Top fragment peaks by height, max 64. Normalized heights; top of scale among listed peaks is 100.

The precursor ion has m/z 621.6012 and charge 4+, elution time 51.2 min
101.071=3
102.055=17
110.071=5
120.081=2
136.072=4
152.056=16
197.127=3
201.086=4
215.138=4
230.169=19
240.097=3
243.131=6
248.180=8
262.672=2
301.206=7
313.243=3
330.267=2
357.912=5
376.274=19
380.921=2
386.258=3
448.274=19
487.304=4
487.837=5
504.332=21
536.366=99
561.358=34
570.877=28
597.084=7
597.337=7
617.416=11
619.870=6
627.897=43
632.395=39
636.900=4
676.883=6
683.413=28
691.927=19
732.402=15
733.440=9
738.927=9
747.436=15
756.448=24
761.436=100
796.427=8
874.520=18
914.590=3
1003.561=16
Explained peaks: 376.274 -> y1 +K[TMT6plex], 504.332 -> y2 +Q, 617.416 -> y3 +I, 487.837 -> y4++ +K[TMT6plex], 536.366 -> y5++ +P, 357.912 -> y5+++, 619.870 -> y6++ +S[Phospho], 676.883 -> y7++ +N, 301.206 -> b1 +[TMT6plex]-A, 448.274 -> b2 +F, 561.358 -> b3 +L, 632.395 -> b4 +A, 761.436 -> b5 +E, 874.520 -> b6 +L, 1003.561 -> b7 +E, 487.304 -> y2-NH3, 570.877 -> y6-H3PO4++, 627.897 -> y7-H3PO4++, 691.927 -> y8-H3PO4++, 732.402 -> y8-NH3++, 756.448 -> y9-H3PO4++, 796.427 -> y9-H2O++, 733.440 -> a5, 201.086 -> int(AE), 215.138 -> int(EL-CO), 243.131 -> int(EL), 101.071 -> imm(Q), 102.055 -> imm(E), 120.081 -> imm(F), 230.169 -> tag ion
Rank 1: [TMT6plex]-AFLAELEQNS[Phospho]PK[TMT6plex]IQK[TMT6plex], 0.99
Mods: a TMT 6/10/11-plex tag on the N-terminus, phosphorylation on S10, a TMT 6/10/11-plex tag on K12 and a TMT 6/10/11-plex tag on K15; Calculated mass: 2482.3805 Da; Precursor mass error: -1.9 ppm; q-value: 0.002; Precursor neutral mass: 2482.376 Da

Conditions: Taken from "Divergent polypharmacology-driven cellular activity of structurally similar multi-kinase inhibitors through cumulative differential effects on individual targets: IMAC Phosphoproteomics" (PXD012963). The biological material was derived from Homo sapiens. Digested with trypsin. Which instrument? Q Exactive.